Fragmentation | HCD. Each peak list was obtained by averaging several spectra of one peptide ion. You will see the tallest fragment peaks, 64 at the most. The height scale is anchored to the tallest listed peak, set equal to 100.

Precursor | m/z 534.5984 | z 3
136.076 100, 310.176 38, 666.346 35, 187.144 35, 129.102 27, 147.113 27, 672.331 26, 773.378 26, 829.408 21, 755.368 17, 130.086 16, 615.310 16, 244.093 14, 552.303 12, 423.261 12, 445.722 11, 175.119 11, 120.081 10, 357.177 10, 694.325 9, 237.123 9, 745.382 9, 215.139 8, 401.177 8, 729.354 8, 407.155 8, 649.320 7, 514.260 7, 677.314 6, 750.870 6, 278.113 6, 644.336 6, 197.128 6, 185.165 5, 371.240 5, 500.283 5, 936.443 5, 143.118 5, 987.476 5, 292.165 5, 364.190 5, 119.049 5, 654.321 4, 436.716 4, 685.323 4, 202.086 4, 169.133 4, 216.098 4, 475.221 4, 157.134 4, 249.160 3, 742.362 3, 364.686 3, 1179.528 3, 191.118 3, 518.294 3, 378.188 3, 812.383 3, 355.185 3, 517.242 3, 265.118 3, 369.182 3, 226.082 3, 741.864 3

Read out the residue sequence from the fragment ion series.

The precursor is at m/z 534.5984, its charge is 3+, and its neutral mass is 1600.773 Da.

Starting from water plus a proton (19.018), the y series reads from the C-terminus:
y1 147.113: +128.095 = K
y2 310.176: +163.063 = Y
y3 423.261: +113.085 = L/I
y4 552.303: +129.042 = E
y5 666.346: +114.043 = N
y6 829.408: +163.062 = Y
y8 987.476: +158.068 = a gap that may be A + S, or G + T (this step gives no order)
Interval from the last y ion to the full peptide (MH+): 614.30 = an unresolved gap

With a proton (1.007) as the starting point, the b ladder from the N-terminus reads:
b2 215.139: +214.132 = a gap that may be L/I + T (this step gives no order)
b3 371.240: +156.101 = R
b4 500.283: +129.043 = E
b5 615.310: +115.027 = possibly D
b6 672.331: +57.021 = G
b7 773.378: +101.047 = T
b8 936.443: +163.065 = Y
b10 1179.528: +243.085 = a gap that may be D + Q, or E + N, or G + W (this step gives no order)
The last b ion falls 404.24 short of MH+ minus water, which corresponds to an unresolved gap

These steps get as far as <214.132>RE<115.027>GTYNELYK, leaving the gaps open. L = Leu or Ile.

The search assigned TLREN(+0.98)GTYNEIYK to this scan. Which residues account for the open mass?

214.132: TL, 214.132 by calculation
115.027: N(+0.98), 115.027 by calculation
The whole peptide comes to 1600.773 Da, against 1600.773 measured.

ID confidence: near certain, 99%
Fragment matches: 129.102 y1-H2O+ | 130.086 y1-NH3+ | 136.076 immonium Y | 147.113 y1+ | 187.144 a2+ | 197.128 b2-H2O+ | 215.139 b2+ | 216.098 internal-NE-CO | 226.082 internal-NE-H2O | 237.123 internal-TY-CO | 244.093 internal-NE | 265.118 internal-TY | 278.113 internal-YN | 292.165 y2-H2O+ | 310.176 y2+ | 357.177 internal-NEI | 371.240 b3+ | 378.188 b7-H2O++ | 401.177 internal-REN(+0.98) | 407.155 internal-YNE | 423.261 y3+ | 500.283 b4+ | 514.260 internal-LREN(+0.98) | 552.303 y4+ | 615.310 b5+ | 644.336 a6+ | 649.320 y5-NH3+ | 654.321 b6-H2O+ | 666.346 y5+ | 672.331 b6+ | 685.323 y11-H2O++ | 694.325 y11++ | 741.864 y12-H2O++ | 742.362 y12-NH3++ | 745.382 a7+ | 750.870 y12++ | 755.368 b7-H2O+ | 773.378 b7+ | 812.383 y6-NH3+ | 829.408 y6+ | 936.443 b8+ | 987.476 y8+ | 1179.528 b10+